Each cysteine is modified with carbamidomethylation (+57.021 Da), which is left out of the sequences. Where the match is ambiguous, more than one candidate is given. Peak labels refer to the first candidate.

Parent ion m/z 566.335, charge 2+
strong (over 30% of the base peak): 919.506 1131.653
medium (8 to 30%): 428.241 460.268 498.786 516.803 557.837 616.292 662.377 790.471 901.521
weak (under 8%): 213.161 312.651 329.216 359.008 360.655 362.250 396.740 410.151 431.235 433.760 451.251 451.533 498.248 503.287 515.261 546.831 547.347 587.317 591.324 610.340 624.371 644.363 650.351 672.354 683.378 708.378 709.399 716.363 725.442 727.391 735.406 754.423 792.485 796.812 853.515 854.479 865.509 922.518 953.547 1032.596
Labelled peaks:
547.35,y5+
662.38,y6+ +D
790.47,y7+ +K
919.51,y8+ +E
1032.60,y9+ +L
516.80,y9++
213.16,b2+ +VL
672.35,b6+
644.36,y6-H2O+
451.25,y8-H2O++
Possible peptides:
  VLEKDSVTLK: 99%
Modified residues: none; Formula: C50H90N12O17; Intensity explained: 34%; Bond coverage: 6 of 9; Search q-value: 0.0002

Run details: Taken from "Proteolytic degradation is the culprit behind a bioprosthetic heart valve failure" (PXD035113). Sample from Homo sapiens. The proteins were cleaved with trypsin. Recorded on maXis.